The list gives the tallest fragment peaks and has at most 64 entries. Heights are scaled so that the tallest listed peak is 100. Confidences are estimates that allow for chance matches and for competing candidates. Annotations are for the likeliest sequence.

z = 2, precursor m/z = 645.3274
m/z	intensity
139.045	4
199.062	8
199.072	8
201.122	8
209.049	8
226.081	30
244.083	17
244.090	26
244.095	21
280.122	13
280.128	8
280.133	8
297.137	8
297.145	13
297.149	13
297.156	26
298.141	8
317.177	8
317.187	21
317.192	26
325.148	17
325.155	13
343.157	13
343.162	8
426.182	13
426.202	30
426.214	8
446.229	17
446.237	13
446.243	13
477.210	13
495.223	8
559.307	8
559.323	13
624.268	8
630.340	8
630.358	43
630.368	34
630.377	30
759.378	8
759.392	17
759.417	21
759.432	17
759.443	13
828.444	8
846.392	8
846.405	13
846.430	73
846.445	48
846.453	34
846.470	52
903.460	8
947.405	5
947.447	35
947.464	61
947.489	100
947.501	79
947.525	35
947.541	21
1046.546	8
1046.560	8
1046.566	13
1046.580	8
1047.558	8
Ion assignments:
947.489: y9
846.430: y8
630.358: y6
226.081: b2-H2O
426.202: b4-H2O
317.192: y3
244.095: b2
325.148: b3-H2O
759.392: y7
446.237: y4
559.323: y5
343.162: b3
1046.546: y10
Top candidate: ENVTSEALEAAR - near certain
Modifications: none
Formula: C52H88N16O22
Calculated mass: 1288.6259 Da
Matched intensity: 31%
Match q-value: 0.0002
Protein match: Uncharacterized protein (CHLRE_09g388200v5, A8IZK3)
Protein positions: 58-69
Protein's organism: Chlamydomonas reinhardtii
Precursor neutral mass: 1288.640 Da

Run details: The sample was sourced from Chlamydomonas reinhardtii. Protein digestion was performed with trypsin. The peptides were measured on TripleTOF 5600.